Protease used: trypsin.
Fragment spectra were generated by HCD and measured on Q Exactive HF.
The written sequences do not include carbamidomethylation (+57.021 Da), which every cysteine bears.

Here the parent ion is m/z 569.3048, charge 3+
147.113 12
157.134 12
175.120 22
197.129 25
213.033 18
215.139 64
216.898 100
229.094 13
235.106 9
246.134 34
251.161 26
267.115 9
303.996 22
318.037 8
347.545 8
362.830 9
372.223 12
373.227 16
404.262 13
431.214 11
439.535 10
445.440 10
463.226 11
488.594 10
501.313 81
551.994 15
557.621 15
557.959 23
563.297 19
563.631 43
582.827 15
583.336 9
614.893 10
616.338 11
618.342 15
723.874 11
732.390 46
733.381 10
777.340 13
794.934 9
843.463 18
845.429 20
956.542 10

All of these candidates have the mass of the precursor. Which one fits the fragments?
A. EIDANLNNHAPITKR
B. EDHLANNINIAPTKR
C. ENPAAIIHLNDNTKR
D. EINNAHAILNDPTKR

Final answer: D, EINNAHAILNDPTKR.

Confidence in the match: 99%
Fragment matches: y1+ (175.12), a2+ (215.14), NN internal (229.09), y4++ (251.16), y3+ (404.26), y13+++ (488.59), y4+ (501.31), parent-H2O+++ (563.30), parent-NH3+++ (563.63), y10++ (582.83), y5+ (616.34), y11++ (618.34), y13-NH3++ (723.87), y13++ (732.39), y7+ (843.46), b8-H2O+ (845.43), y8+ (956.54)